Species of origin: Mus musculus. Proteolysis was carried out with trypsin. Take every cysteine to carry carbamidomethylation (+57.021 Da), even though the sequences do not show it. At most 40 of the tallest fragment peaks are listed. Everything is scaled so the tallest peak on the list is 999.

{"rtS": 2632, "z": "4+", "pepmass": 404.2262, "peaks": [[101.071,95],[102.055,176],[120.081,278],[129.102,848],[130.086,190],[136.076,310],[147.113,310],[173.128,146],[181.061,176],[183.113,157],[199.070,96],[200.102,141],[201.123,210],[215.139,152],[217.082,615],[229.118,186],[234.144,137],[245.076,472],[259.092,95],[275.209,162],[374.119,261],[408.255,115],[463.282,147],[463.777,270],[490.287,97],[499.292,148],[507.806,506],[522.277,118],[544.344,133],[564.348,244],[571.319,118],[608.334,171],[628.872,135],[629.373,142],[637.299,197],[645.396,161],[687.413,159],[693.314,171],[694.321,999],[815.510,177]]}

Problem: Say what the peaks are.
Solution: 147.113 y1, 275.209 y2, 687.413 y6, 815.510 y7, 408.255 y7++, 507.806 y9++, 564.348 y10++, 628.872 y11++, 229.118 b2, 129.102 y1-H2O, 130.086 y1-NH3, 463.777 y8-NH3++, 499.292 y9-NH3++, 201.123 a2, 374.119 internal DEE, 101.071 imm. Q, 102.055 imm. E, 629.373 y11++ 13C

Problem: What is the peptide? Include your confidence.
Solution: {"LDEEIAQKNNALKK": "99%"}

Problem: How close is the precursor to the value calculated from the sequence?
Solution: Theory gives m/z 404.2269; the error is then -1.7 ppm.

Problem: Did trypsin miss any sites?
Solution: Missed after K8 and K13; count 2.